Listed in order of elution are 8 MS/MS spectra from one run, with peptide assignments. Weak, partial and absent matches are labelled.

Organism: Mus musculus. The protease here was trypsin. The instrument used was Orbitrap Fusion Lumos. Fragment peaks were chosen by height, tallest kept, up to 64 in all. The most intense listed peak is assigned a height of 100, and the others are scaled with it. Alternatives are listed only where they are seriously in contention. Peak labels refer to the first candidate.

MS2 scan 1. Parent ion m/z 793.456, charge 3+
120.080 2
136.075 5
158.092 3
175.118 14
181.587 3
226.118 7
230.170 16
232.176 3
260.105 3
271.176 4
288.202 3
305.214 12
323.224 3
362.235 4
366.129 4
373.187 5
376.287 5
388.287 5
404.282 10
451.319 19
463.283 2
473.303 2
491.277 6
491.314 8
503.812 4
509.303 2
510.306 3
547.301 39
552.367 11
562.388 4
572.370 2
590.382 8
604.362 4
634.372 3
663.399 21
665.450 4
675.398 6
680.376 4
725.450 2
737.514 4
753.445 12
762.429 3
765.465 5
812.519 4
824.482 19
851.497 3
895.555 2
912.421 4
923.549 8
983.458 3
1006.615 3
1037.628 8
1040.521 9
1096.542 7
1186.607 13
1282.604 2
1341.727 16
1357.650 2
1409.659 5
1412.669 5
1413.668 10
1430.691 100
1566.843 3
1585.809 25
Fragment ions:
451.319 → y1
552.367 → y2
665.450 → y3
812.519 → y4
1037.628 → y6
737.514 → b1
1006.615 → b4
503.812 → b4^2+
1341.727 → b7
1566.843 → b9
923.549 → y5-NH3
120.080 → immonium F
136.075 → immonium Y
305.214 → whole tag
Peptide call: [+304.2071]-K[+304.2071]GPN[+0.9840]GYDPQFITK[+304.2071], 95%

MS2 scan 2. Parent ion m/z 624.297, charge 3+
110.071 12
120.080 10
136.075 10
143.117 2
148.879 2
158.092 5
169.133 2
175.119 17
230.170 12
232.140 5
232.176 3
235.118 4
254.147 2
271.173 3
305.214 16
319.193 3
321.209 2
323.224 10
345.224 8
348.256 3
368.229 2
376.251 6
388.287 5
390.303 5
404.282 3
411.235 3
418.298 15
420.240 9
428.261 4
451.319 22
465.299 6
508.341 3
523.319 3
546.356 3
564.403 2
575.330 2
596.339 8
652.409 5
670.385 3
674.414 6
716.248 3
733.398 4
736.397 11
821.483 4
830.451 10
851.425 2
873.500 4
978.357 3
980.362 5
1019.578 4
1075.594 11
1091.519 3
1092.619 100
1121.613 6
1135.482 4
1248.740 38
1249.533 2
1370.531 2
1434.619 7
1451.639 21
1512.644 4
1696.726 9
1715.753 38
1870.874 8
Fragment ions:
175.119 → y1
345.224 → y3
736.397 → y6
851.425 → y7
1451.639 → y12
420.240 → b1
1135.482 → b7
158.092 → y1-NH3
271.173 → y2-NH3
1249.533 → y10-NH3
1434.619 → y12-NH3
1870.874 → parent
136.075 → immonium Y
305.214 → whole tag
Peptide call: [+304.2071]-DQGTYEDYVEGLR + a sodium ion in place of a proton (+21.982 Da) (site open), 40%; anything else, 60%

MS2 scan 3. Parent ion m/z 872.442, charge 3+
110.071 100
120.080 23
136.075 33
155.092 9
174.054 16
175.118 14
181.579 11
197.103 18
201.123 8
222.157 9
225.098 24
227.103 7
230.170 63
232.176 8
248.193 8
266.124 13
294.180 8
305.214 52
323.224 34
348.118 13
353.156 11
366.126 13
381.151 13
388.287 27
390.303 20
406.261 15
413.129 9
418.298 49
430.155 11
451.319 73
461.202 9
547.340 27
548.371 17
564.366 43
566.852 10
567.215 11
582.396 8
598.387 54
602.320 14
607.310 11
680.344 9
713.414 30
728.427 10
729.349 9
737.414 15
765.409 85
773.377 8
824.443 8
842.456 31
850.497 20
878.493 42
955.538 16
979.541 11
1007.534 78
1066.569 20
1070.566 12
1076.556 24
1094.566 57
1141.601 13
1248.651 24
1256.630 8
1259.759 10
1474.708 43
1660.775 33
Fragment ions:
451.319 → y1
598.387 → y2
713.414 → y3
842.456 → y4
955.538 → y5
1070.566 → y6
1141.601 → y7
1256.630 → y8
418.298 → b1
547.340 → b2
765.409 → b3
878.493 → b4
1007.534 → b5
1094.566 → b6
680.344 → b8^2+
1474.708 → b9
773.377 → b10^2+
1660.775 → b11
824.443 → y4-H2O
1076.556 → b6-H2O
607.310 → b7-H2O^2+
729.349 → b9-NH3^2+
390.303 → a1
737.414 → a3
850.497 → a4
979.541 → a5
1066.569 → a6
197.103 → int SH-CO
225.098 → int SH
266.124 → int HQ
348.118 → int EW[+31.9898]
353.156 → int SHQ
381.151 → int HQD
430.155 → int QDAD
461.202 → int EW[+31.9898]L
110.071 → immonium H
120.080 → immonium F
305.214 → whole tag
Peptide call: [+304.2071]-IEW[+31.9898]LESHQDADIEDFK[+304.2071], 90%

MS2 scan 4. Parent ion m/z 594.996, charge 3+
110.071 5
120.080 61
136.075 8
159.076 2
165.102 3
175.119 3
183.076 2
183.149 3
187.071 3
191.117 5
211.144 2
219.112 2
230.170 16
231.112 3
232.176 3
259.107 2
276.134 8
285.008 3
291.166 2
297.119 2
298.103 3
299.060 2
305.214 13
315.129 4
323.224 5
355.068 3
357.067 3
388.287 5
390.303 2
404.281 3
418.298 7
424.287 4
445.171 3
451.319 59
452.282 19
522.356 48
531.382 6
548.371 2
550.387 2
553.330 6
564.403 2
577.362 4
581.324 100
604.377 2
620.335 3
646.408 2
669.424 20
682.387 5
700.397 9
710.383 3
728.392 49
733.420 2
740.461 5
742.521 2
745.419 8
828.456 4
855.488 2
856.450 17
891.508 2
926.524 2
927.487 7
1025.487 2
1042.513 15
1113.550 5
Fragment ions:
451.319 → y1
522.356 → y2
669.424 → y3
740.461 → y4
855.488 → y5
926.524 → y6
452.282 → b1
581.324 → b2
728.392 → b3
856.450 → b4
927.487 → b5
1042.513 → b6
1113.550 → b7
710.383 → b3-H2O
1025.487 → b6-NH3
424.287 → a1
553.330 → a2
700.397 → a3
828.456 → a4
159.076 → int AD-CO
187.071 → int AD
191.117 → int AF-CO
219.112 → int AF
276.134 → int FQ
315.129 → int QAD
120.080 → immonium F
305.214 → whole tag
Peptide call: [+304.2071]-FEFQADAFAK[+304.2071] selected as M+1, 99%

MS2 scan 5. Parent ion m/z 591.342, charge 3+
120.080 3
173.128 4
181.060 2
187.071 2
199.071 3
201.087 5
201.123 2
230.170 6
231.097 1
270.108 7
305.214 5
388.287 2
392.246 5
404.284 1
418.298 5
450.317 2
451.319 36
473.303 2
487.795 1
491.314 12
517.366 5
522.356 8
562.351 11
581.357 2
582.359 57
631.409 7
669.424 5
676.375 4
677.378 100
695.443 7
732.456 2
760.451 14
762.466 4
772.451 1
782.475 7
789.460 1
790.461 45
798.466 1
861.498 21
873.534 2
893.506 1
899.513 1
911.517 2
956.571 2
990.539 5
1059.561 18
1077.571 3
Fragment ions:
451.319 → y1
582.359 → y2
695.443 → y3
782.475 → y4
911.517 → y5
392.246 → b1
491.314 → b2
562.351 → b3
677.378 → b4
790.461 → b5
861.498 → b6
990.539 → b7
1077.571 → b8
893.506 → y5-H2O
473.303 → b2-H2O
772.451 → b5-H2O
1059.561 → b8-H2O
762.466 → a5
173.128 → int SI-CO
187.071 → int AD
201.087 → int AE
201.123 → int SI
305.214 → whole tag
Peptide call: [+304.2071]-SVADLAESIMK[+304.2071], 99%

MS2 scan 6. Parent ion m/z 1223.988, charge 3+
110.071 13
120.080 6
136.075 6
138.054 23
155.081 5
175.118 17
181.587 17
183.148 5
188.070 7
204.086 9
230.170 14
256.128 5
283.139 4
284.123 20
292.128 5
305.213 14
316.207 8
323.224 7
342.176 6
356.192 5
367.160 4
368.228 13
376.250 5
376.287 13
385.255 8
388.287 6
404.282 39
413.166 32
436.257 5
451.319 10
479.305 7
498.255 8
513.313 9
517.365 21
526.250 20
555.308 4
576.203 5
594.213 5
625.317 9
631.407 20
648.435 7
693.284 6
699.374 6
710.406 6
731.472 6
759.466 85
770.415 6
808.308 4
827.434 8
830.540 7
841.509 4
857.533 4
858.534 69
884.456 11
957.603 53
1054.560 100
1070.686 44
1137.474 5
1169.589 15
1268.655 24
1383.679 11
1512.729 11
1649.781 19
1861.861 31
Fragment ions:
175.118 → y1
385.255 → y3
513.313 → y4
699.374 → y6
770.415 → y7
827.434 → y8
884.456 → y9
1054.560 → y11
1169.589 → y12
1268.655 → y13
1383.679 → y14
1512.729 → y15
1649.781 → y16
1861.861 → y18
404.282 → b1
517.365 → b2
631.407 → b3
759.466 → b4
858.534 → b5
957.603 → b6
1070.686 → b7
368.228 → y3-NH3
841.509 → b5-NH3
376.287 → a1
731.472 → a4
830.540 → a5
155.081 → int PG
284.123 → int PGE
342.176 → int NQV
356.192 → int LNQ
413.166 → int PGEE
526.250 → int PGEEL
594.213 → int PDHED
625.317 → int PGEELV
693.284 → int PDHEDV
110.071 → immonium H
305.213 → whole tag
Peptide call: [+304.2071]-VLNQVVLPGEELVLPDHEDVDGLGGAGEQPLR selected as M+1, 99%

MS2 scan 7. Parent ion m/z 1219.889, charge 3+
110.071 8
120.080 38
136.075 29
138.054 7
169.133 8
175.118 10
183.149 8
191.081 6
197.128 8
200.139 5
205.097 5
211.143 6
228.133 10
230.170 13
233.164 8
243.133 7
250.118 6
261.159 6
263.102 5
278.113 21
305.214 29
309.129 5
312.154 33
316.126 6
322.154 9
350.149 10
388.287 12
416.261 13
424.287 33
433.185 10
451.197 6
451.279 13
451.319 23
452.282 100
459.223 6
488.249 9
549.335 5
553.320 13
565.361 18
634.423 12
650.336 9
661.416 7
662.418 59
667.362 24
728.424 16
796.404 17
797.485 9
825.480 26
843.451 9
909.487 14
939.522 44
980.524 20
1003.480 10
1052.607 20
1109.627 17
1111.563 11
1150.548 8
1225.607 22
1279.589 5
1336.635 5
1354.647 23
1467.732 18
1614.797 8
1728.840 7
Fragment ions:
451.319 → y1
565.361 → y2
728.424 → y3
843.451 → y4
1003.480 → y5
1150.548 → y6
1279.589 → y7
350.149 → b2
451.197 → b3
433.185 → b3-H2O
322.154 → a2
120.080 → immonium F
136.075 → immonium Y
305.214 → whole tag
Peptide call: YWTVGSDSSVTSSSDTPVDFFLEFC[+57.0215]DYNK[+304.2071], 90%

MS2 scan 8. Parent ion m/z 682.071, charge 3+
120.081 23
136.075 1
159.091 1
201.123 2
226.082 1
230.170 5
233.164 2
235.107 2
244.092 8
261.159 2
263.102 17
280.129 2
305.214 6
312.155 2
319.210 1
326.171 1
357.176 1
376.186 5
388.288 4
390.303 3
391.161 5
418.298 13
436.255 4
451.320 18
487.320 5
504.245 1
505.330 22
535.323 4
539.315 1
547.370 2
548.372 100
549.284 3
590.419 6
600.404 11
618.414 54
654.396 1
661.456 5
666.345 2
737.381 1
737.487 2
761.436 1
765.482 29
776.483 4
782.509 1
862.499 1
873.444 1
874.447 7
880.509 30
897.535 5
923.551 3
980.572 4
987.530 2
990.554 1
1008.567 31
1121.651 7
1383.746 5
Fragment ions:
451.320 → y1
548.372 → y2
661.456 → y3
776.483 → y4
923.551 → y5
418.298 → b1
505.330 → b2
618.414 → b3
765.482 → b4
880.509 → b5
1008.567 → b6
1121.651 → b7
1383.746 → b9
761.436 → y10-H2O^2+
487.320 → b2-H2O
600.404 → b3-H2O
862.499 → b5-H2O
990.554 → b6-H2O
390.303 → a1
590.419 → a3
737.487 → a4
980.572 → a6
201.123 → int SI
233.164 → int IF-CO
235.107 → int FD-CO
244.092 → int DQ
261.159 → int IF
263.102 → int FD
326.171 → int DIP
357.176 → int DQL
376.186 → int IFD
391.161 → int FDQ
504.245 → int IFDQ
120.081 → immonium F
305.214 → whole tag
Peptide call: [+304.2071]-LSIFDQLFDIPK[+304.2071], 99%